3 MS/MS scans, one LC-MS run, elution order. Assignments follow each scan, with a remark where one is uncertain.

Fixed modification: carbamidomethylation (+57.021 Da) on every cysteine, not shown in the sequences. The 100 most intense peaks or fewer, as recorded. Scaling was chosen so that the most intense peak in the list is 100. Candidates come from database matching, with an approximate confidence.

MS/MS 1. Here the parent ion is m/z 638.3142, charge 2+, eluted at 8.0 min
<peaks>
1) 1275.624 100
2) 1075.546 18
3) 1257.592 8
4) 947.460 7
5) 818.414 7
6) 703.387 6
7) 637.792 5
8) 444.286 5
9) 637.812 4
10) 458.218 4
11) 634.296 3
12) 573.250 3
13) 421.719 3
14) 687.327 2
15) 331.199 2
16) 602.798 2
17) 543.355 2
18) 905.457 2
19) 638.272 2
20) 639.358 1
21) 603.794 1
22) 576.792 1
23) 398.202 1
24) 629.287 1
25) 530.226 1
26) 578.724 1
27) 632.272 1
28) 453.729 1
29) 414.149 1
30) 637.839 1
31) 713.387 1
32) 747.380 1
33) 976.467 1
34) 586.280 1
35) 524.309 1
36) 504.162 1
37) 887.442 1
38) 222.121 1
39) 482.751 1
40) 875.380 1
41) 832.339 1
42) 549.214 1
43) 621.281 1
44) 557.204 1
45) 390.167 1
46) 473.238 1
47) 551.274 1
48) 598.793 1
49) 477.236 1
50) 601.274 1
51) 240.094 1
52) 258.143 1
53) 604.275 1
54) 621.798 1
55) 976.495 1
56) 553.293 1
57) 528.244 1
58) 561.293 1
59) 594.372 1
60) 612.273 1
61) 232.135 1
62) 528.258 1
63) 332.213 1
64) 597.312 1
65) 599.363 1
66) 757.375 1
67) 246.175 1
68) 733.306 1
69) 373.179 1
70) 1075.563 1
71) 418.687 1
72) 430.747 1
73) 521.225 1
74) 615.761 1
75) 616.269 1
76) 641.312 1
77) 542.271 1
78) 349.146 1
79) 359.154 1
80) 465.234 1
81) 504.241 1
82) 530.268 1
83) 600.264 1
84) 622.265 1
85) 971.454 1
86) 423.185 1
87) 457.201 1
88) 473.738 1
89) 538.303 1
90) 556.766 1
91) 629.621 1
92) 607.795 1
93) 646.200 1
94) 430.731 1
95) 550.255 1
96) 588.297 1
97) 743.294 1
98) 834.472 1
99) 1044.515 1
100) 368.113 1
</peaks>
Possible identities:
* AEKEDCVIVGR: 0.99
Mods: only the fixed ones
Precursor neutral mass: 1274.614 Da
Peak identities: 232.14 y2; 444.29 y4; 458.22 b4; 465.23 y8-18^2; 543.36 y5; 573.25 b5; 602.80 y10^2; 703.39 y6; 818.41 y7; 832.34 b7; 947.46 y8; 1075.55 y9; 1275.62 p

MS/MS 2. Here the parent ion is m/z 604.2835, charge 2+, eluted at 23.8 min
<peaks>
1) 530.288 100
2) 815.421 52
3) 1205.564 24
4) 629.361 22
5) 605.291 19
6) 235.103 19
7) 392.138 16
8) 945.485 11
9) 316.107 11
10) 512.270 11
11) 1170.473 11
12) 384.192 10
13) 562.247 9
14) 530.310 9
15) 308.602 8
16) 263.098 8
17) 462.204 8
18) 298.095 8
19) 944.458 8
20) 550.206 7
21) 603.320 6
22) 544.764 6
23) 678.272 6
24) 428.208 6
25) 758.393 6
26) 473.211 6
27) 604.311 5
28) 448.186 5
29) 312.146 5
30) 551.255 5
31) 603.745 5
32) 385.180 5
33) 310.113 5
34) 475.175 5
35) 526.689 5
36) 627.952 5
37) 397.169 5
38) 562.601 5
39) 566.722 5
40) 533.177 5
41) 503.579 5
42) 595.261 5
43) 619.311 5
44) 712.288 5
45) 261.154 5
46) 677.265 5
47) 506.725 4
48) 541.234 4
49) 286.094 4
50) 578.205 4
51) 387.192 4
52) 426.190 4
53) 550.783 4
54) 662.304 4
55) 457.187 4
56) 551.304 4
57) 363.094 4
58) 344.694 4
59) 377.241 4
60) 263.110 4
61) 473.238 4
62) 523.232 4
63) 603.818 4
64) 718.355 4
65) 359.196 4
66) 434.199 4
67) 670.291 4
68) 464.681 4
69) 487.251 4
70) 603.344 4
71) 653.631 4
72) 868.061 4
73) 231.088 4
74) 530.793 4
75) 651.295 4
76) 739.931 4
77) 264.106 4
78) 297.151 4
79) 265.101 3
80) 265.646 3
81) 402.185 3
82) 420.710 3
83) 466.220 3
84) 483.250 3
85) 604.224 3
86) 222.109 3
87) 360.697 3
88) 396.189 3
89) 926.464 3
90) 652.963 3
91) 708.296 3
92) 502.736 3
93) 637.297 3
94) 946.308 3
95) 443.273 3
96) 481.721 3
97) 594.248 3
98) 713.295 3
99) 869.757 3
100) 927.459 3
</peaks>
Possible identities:
* DFEGEVPGASAK isolated at M+1: 0.75
Precursor neutral mass: 1206.552 Da (M+1 peak)
Peak identities: 235.10 a2; 263.10 b2; 265.65 y6^2; 359.20 y4-17; 392.14 b3; 512.27 y6-18; 530.29 y6; 550.21 a5; 578.21 b5; 595.26 p-17^2; 629.36 y7; 677.27 b6; 678.27 b6 13C; 758.39 y8; 815.42 y9; 926.46 y10-18; 927.46 y10-18 13C; 944.46 y10

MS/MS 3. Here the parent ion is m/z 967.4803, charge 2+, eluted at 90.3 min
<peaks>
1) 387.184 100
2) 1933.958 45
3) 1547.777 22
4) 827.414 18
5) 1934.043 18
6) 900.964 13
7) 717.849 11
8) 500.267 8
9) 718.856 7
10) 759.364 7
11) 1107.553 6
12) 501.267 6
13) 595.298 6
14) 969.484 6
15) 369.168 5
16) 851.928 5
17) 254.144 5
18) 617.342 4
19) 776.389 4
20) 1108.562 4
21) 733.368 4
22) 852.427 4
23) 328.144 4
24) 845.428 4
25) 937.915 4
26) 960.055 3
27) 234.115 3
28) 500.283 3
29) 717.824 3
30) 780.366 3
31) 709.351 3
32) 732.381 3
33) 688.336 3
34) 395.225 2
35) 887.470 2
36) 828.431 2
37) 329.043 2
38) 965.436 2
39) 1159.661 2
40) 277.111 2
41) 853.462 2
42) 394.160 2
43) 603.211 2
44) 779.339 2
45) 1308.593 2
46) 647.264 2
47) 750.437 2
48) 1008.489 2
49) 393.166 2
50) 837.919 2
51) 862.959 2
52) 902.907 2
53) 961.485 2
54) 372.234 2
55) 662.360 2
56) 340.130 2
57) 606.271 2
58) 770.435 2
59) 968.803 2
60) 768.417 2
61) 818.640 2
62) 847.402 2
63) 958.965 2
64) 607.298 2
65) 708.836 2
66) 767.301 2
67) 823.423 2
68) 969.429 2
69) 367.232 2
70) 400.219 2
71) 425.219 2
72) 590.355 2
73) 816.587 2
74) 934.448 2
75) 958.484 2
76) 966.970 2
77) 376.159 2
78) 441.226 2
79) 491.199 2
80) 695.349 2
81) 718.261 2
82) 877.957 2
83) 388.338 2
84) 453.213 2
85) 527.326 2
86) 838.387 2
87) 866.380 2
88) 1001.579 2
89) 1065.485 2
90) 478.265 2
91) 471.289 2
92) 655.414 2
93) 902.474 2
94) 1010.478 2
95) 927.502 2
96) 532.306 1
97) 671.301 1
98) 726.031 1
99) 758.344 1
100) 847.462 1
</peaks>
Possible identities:
* KIPMFDFEVPTELPGVD: 0.80
Precursor neutral mass: 1932.946 Da
Peak identities: 367.23 internal LPGV; 387.18 y4; 500.27 y5; 617.34 b5; 708.84 b12-18^2; 709.35 b12-17^2; 717.85 b12^2; 732.38 b6; 767.30 internal PMFDFE; 827.41 y8; 900.96 b16^2; 958.48 p-18^2; 958.97 p-17^2; 1008.49 b8; 1107.55 b9; 1108.56 b9 13C; 1547.78 b13; 1933.96 p

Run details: Protease: trypsin.